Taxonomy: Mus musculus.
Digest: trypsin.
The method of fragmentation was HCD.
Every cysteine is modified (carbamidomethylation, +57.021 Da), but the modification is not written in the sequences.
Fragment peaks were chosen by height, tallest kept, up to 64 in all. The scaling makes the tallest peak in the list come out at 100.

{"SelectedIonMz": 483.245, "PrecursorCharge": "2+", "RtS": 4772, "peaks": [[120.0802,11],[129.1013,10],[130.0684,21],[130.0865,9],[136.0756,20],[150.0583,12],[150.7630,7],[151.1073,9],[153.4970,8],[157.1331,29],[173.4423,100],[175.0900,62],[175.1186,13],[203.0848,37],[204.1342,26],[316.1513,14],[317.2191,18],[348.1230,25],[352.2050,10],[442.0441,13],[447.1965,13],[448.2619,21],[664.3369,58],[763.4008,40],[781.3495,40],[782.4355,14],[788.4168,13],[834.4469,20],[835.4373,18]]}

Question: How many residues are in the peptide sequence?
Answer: Number of residues: 9.

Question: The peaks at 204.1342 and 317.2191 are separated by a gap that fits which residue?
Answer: Observed difference: 113.0849. Matching residue: leucine or isoleucine (L/I). Residue mass: 113.0841.

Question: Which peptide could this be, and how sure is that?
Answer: MAVSEMLGK
Reliability: very high, 99%

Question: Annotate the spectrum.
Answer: y2 = 204.1342 | y3 = 317.2191 | y4 = 448.2619 | y6 = 664.3369 | y7 = 763.4008 | y8 = 834.4469 | b2 = 203.0848 | y1-H2O = 129.1013 | y1-NH3 = 130.0865 | a2 = 175.0900 | int(VSE) = 316.1513 | int(SEM) = 348.1230

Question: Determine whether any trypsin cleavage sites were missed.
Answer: No site was missed.

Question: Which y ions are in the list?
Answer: y2, y3, y4, y6, y7 and y8.

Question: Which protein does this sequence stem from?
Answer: Centrosomal protein of 295 kDa (Cep295, Q8BQ48), residues 669 to 677.

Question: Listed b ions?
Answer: b2.